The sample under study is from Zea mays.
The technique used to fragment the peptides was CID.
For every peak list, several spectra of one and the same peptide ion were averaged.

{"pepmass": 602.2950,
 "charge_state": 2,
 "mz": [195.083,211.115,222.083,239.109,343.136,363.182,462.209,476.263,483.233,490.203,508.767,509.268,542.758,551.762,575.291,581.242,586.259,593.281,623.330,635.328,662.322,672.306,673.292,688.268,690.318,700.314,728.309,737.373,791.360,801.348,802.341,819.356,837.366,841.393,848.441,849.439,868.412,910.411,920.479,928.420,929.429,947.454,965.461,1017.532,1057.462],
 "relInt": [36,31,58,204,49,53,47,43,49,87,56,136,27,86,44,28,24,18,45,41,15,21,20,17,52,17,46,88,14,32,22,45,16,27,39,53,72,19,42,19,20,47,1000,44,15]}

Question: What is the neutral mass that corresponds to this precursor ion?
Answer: Mass (neutral) 1202.575 Da, computed as (m/z − 1.00728) × 2.

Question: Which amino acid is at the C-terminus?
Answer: Lysine, symbol K.

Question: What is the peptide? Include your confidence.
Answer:
  THPMNFLSEK 0.99

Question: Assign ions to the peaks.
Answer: 211.115 is a2+ | 239.109 is b2+ | 343.136 is internal PMN | 363.182 is y3+ | 476.263 is y4+ | 483.233 is y8++ | 490.203 is internal PMNF | 542.758 is y9-H2O++ | 551.762 is y9++ | 581.242 is b5+ | 593.281 is prec-H2O++ | 623.330 is y5+ | 690.318 is internal PMNFLS | 700.314 is a6+ | 728.309 is b6+ | 737.373 is y6+ | 841.393 is b7+ | 868.412 is y7+ | 910.411 is b8-H2O+ | 928.420 is b8+ | 929.429 is b8+ iso1 | 947.454 is y8-H2O+ | 965.461 is y8+ | 1057.462 is b9+

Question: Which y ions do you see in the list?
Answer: y3, y4, y5, y6, y7, y8 and y9.